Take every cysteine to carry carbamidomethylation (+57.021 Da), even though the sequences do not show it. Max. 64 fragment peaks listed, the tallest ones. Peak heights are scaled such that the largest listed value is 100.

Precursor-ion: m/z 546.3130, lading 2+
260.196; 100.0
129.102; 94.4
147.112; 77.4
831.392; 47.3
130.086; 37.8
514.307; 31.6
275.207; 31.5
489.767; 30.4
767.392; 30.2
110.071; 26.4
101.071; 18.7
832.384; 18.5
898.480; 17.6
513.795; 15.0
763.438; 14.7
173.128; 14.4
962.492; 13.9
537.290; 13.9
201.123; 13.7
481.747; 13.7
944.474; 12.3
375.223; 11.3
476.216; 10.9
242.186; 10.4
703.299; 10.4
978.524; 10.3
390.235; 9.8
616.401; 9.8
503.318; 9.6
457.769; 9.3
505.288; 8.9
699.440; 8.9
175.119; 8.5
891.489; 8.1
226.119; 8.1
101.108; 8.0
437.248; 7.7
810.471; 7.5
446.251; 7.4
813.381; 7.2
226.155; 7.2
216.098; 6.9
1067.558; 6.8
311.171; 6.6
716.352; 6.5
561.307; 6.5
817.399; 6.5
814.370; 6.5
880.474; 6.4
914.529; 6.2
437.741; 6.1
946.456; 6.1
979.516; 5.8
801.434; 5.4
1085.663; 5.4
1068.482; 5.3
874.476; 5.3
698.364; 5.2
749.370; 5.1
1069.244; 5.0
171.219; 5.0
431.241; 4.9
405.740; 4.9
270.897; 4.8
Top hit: LSQM(ox)ILDKK 0.90
Mods: oxidation on M4 | Molecular formula: C47H86N12O15S | Error: +5.3 ppm | Bond coverage: 8 of 8 | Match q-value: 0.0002 | Stretches of unproven order: none
Marked peaks: y1 at 147.112 | y2 at 275.207 | y3 at 390.235 | y4 at 503.318 | y5 at 616.401 | y6 at 763.438 | y7 at 891.489 | y7++ at 446.251 | y8 at 978.524 | y8++ at 489.767 | b2 at 201.123 | b4 at 476.216 | y1-H2O at 129.102 | y1-NH3 at 130.086 | y6-CH4SO at 699.440 | y7-NH3 at 874.476 | y7-H2O++ at 437.248 | y7-NH3++ at 437.741 | y8-CH4SO at 914.529 | y8-CH4SO++ at 457.769 | b3-H2O at 311.171 | a2 at 173.128 | p-CH4SO++ at 514.307 | immonium Q at 101.071 | immonium K at 101.108

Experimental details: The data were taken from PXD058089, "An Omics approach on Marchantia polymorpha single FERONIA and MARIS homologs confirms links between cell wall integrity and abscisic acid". The sample comes from Marchantia polymorpha. Sample details: run type: fraction series; material: thallus with rhizoids; pooled conditions: Tak-1, Tak-2, Mpfer-1, Mpmri-1; extract: strong cation exchange fractionation; fraction: SCX fraction 8. Proteins were cut into peptides with trypsin. Recorded with HCD fragmentation (instrument: Q Exactive Plus).